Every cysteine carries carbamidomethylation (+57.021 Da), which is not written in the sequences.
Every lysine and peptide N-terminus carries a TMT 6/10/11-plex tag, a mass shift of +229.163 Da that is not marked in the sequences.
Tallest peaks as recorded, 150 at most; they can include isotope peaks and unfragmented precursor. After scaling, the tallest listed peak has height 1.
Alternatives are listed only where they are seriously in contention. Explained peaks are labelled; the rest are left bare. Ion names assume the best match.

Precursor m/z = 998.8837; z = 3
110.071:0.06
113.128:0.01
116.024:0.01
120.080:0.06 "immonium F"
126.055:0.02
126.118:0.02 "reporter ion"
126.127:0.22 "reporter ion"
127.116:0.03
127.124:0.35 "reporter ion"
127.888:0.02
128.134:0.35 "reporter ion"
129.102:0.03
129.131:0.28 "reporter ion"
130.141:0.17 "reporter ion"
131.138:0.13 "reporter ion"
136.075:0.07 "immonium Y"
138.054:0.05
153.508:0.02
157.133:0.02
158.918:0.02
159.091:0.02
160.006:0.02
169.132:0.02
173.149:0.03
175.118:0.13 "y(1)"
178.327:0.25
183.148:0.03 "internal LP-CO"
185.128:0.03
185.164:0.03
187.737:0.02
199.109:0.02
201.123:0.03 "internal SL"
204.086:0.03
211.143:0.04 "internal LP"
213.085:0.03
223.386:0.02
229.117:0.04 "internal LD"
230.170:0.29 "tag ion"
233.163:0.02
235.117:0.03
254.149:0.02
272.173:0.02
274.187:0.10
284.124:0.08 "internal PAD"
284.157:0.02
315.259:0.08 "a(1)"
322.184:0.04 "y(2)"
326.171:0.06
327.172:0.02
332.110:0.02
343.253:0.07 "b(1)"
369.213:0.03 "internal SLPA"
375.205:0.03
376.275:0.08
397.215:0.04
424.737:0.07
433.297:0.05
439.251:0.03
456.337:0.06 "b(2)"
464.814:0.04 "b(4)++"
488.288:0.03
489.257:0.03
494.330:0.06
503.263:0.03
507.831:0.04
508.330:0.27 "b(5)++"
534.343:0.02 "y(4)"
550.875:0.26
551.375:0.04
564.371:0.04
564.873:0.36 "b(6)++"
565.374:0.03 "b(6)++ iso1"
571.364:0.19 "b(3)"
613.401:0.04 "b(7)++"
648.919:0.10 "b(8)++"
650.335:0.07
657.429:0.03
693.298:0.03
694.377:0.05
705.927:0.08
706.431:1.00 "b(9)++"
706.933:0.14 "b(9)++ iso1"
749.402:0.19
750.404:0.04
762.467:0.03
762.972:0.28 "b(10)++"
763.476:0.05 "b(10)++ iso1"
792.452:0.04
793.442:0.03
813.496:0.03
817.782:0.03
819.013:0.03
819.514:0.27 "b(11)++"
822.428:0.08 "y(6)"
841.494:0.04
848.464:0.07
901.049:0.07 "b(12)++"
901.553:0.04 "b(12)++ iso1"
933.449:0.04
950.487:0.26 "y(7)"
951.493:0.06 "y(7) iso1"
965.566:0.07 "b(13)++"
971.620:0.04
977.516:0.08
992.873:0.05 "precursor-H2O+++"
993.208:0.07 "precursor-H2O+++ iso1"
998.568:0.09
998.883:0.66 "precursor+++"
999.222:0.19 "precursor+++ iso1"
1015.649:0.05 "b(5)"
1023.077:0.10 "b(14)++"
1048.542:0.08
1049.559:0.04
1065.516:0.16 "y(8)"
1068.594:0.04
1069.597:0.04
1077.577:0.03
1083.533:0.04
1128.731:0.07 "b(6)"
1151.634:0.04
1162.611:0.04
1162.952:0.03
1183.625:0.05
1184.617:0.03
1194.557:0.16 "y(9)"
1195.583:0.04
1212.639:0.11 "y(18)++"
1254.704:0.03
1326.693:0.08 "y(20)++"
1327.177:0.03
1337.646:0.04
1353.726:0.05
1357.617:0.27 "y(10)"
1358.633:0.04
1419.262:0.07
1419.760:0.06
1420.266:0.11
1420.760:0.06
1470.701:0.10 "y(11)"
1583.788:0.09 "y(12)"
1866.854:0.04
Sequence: ILDKSLPADILYEDQQCLVFR
Match probability: 0.99
Other possibilities: -
Formula: C130[13C]8H222N30[15N]2O39S
Precursor mass error: -0.3 ppm
Cleavages seen: 18 of 20
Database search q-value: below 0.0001
From protein: Adenosine 5'-monophosphoramidase HINT2 (HINT2, Q9BX68)
Neutral mass: 2993.629 Da
Stretches of unproven order: Q16-C17, L18-V19

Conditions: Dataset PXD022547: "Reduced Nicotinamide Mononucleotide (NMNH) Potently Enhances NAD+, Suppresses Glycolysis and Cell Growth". Taxonomy: Homo sapiens. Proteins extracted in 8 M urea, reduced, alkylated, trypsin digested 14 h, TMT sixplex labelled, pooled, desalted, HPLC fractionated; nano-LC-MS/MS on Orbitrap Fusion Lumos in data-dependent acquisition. Sample details: material: cultured cells. The peptides come from proteins digested with trypsin. The instrument in this experiment was Orbitrap Fusion Lumos; ions were fragmented by HCD.